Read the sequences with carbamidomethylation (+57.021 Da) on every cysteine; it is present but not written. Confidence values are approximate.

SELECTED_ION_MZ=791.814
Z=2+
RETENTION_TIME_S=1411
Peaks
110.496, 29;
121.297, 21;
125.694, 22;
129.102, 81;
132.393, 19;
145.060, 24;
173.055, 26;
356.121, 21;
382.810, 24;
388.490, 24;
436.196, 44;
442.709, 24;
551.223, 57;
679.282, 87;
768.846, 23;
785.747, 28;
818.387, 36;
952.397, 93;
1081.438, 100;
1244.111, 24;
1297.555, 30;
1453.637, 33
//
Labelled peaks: 145.060 a2; 173.055 b2; 356.121 b4-H2O; 436.196 y3; 551.223 y4; 679.282 y5; 952.397 y7; 1081.438 y8
Peptide candidates:
1) DGNSQECIQDCTR 99%
PTMs: only the fixed ones
Monoisotopic mass: 1581.6148 Da
Cleavages seen: 6 of 12
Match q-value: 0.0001
Protein match: Sperm associated antigen 1 (SPAG1, A0A671VBE9)
Location: 594-606
Measured neutral mass: 1581.613 Da

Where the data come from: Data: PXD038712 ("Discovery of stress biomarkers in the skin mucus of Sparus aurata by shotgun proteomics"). Species sampled: Sparus aurata. The sample: material: skin mucus; treatment: hypoxia. The digestion used trypsin. Tandem mass spectra were obtained on Q Exactive.